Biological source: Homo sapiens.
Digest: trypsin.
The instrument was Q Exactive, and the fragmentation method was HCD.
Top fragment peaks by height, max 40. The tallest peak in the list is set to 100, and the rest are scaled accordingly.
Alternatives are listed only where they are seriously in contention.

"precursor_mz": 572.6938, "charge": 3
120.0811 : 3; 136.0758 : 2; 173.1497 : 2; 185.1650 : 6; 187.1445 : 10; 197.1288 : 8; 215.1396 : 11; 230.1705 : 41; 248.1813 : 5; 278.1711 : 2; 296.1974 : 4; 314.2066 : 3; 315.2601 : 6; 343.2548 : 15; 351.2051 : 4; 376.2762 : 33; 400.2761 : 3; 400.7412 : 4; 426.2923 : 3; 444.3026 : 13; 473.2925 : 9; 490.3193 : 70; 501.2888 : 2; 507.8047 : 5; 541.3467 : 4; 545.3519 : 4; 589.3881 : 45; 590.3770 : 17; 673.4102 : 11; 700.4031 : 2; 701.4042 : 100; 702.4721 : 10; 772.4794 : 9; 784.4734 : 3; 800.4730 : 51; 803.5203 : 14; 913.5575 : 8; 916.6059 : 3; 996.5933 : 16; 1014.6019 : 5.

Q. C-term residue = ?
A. That is lysine (K).

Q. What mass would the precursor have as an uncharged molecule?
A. From (m/z − 1.00728) × 3 we get 1715.060 Da.

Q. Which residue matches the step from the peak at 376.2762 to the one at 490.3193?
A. Spacing 114.0431 -> asparagine (N), residue mass 114.0429.

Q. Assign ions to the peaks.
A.
376.2762	y1
490.3193	y2
589.3881	y3
702.4721	y4
803.5203	y5
916.6059	y6
343.2548	b1
444.3026	b2
701.4042	b4
800.4730	b5
913.5575	b6
1014.6019	b7
473.2925	y2-NH3
426.2923	b2-H2O
996.5933	b7-H2O
315.2601	a1
545.3519	a3
673.4102	a4
772.4794	a5
187.1445	internal-LT-CO
197.1288	internal-LT-H2O
215.1396	internal-LT
296.1974	internal-VLT-H2O
314.2066	internal-VLT
230.1705	whole tag

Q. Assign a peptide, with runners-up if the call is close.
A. [TMT6plex]-ITEQVLTLVNK[TMT6plex] (99%)

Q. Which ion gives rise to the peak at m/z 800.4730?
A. The peak at m/z 800.4730 is b5: the first 5 residues (ITEQV), charge 1+.

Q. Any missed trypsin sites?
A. No.

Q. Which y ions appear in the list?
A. y1, y2, y3, y4, y5 and y6.